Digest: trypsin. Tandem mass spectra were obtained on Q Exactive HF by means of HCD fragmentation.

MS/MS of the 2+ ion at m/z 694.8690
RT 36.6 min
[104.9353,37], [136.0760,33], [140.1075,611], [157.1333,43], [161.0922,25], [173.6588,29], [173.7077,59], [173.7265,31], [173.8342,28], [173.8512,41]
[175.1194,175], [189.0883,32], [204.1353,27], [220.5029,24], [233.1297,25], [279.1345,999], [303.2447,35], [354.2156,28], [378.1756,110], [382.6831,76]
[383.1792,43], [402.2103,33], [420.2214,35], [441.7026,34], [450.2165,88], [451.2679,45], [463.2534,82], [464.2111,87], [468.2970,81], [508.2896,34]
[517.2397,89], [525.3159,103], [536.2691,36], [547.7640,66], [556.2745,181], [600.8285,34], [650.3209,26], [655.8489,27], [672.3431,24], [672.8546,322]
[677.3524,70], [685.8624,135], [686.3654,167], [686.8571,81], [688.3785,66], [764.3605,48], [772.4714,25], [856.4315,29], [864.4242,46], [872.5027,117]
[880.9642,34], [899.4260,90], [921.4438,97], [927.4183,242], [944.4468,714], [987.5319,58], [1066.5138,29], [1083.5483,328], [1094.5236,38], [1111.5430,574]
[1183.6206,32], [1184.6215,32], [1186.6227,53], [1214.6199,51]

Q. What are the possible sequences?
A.
* TSGRDK(prop)YGPPVR 90%

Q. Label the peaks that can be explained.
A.
| m/z | ion |
|---|---|
| 136.0760 | Y immonium |
| 161.0922 | a2 |
| 175.1194 | y1 |
| 189.0883 | b2 |
| 354.2156 | y3-NH3 |
| 402.2103 | b4 |
| 451.2679 | y4-NH3 |
| 468.2970 | y4 |
| 508.2896 | y5-NH3 |
| 517.2397 | b5 |
| 525.3159 | y5 |
| 600.8285 | y10^2 |
| 685.8624 | p-H2O^2 |
| 686.3654 | p-H2O^2 M+1 |
| 688.3785 | y6 |
| 864.4242 | b7 |
| 872.5027 | y7 |
| 921.4438 | b8 |
| 987.5319 | y8 |
| 1183.6206 | y10-NH3 |
| 1184.6215 | y10-NH3 M+1 |
| 1186.6227 | a11 |
| 1214.6199 | b11 |